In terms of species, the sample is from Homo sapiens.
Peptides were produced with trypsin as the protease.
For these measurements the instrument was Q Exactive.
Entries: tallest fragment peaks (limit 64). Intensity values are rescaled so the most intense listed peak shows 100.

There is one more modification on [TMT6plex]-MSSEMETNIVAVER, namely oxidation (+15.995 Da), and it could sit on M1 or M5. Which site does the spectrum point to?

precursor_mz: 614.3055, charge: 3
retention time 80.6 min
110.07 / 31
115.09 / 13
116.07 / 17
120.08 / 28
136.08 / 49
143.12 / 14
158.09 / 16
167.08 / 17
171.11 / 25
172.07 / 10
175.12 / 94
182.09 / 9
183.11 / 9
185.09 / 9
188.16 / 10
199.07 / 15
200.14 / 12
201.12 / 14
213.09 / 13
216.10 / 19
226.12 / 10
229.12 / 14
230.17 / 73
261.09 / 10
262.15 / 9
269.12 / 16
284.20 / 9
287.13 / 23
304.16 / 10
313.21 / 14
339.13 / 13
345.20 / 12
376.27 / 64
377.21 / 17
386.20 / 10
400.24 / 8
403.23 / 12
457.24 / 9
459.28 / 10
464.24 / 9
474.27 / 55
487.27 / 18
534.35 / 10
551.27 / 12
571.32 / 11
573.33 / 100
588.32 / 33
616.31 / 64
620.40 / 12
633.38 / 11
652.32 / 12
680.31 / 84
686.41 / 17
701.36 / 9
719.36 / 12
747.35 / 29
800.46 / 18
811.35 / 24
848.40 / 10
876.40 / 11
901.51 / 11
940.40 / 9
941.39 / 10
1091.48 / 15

What is seen for b1 at 377.21, b3 at 551.27 and b4 at 680.31 fits M1 and does not fit M5. The site turns out to be M1: [TMT6plex]-M[Oxidation]SSEMETNIVAVER.

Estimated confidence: very strong, 99%
Peak annotations: 175.12 y1, 304.16 y2, 403.23 y3, 474.27 y4, 573.33 y5, 686.41 y6, 800.46 y7, 901.51 y8, 377.21 b1, 464.24 b2, 551.27 b3, 680.31 b4, 811.35 b5, 940.40 b6, 158.09 y1-NH3, 287.13 y2-NH3, 386.20 y3-NH3, 457.24 y4-NH3, 400.24 b2-CH4SO, 487.27 b3-CH4SO, 616.31 b4-CH4SO, 747.35 b5-CH4SO, 876.40 b6-CH4SO, 1091.48 b8-CH4SO, 652.32 a4, 284.20 IVA internal, 230.17 cleaved tag, 941.39 b6 isotope